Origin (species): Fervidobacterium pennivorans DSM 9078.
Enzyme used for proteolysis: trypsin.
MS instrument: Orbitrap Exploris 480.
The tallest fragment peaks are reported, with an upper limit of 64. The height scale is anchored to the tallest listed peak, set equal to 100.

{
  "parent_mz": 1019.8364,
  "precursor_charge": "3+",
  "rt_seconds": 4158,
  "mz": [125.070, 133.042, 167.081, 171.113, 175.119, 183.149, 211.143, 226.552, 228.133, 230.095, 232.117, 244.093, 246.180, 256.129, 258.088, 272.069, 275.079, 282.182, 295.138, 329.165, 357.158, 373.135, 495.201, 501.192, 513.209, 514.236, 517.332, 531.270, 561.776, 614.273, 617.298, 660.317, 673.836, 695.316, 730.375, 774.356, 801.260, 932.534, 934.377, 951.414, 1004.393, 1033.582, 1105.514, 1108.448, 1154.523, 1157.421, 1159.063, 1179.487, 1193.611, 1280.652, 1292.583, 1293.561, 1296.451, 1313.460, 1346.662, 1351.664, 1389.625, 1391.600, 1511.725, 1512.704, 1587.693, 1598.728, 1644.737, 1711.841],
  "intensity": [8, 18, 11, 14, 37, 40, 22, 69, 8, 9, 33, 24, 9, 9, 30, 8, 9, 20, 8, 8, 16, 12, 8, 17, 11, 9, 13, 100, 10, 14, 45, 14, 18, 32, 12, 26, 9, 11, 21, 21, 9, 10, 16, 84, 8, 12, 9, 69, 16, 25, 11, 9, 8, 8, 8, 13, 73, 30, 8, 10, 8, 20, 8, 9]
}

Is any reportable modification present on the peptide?
Yes. Reportable: carbamidomethylation on C14 and carbamidomethylation on C17.

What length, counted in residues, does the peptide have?
A total of 27 residues.

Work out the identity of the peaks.
y2 = 246.18, y5 = 517.33, y9 = 932.53, y10 = 1033.58, y11 = 1193.61, y12 = 1280.65, y13 = 1351.66, y14 = 1511.73, y15 = 1598.73, y16 = 1711.84, b2 = 244.09, b3 = 373.14, b4 = 501.19, b5 = 614.27, b9 = 1105.51, b10(2+) = 617.30, b11 = 1346.66, b11(2+) = 673.84, b12(2+) = 730.38, C(cam) immonium = 133.04

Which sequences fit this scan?
NEEQLKPEHQIISC(cam)ASC(cam)TTNSIASIVK (99%)

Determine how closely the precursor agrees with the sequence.
theoretical_mz=1019.8375; error=-1.1 ppm.

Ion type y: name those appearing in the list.
y2, y5, y9, y10, y11, y12, y13, y14, y15 and y16.

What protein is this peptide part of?
Glyceraldehyde-3-phosphate dehydrogenase (Ferpe_0274, H9UA72), residues 134 to 160.

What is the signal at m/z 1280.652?
m/z 1280.652 corresponds to y12, i.e. the last 12 residues (SCTTNSIASIVK), charge 1+.